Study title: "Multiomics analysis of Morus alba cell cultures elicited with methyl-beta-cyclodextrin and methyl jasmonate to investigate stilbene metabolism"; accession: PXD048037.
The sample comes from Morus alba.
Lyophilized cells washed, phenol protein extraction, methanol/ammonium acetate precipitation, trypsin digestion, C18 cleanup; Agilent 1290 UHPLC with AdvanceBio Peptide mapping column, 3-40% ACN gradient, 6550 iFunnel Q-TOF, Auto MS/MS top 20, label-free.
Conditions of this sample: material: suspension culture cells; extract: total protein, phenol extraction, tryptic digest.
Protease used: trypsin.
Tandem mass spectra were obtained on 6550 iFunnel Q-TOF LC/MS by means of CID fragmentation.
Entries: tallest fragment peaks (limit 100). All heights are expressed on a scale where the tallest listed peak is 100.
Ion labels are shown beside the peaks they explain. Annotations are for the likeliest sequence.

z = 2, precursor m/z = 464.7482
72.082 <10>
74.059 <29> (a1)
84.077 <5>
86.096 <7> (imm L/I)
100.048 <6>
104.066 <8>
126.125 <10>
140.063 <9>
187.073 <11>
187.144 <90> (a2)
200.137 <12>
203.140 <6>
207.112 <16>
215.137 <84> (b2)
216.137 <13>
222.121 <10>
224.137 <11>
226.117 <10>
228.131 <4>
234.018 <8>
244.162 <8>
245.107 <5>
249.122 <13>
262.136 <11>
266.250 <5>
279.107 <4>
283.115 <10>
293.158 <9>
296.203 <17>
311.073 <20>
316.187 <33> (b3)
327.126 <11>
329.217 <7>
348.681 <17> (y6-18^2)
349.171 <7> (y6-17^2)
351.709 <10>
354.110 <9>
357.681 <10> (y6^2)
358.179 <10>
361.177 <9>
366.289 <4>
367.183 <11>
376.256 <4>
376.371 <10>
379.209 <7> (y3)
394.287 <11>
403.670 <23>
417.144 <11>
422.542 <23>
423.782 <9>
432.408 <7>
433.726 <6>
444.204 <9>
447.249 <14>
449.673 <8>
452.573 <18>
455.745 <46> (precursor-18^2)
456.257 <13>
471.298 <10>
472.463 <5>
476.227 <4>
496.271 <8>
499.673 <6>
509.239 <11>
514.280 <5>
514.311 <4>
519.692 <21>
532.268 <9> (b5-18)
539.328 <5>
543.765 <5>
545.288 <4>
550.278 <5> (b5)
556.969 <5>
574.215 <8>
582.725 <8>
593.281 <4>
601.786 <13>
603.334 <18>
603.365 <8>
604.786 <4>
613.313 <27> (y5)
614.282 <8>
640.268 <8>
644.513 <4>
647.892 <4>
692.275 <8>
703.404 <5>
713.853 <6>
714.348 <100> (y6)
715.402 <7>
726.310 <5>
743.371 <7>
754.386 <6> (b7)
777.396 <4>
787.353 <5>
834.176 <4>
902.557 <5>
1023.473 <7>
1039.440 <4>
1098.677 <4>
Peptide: TLTFSFGR
ID confidence: 70%
Could also be: none close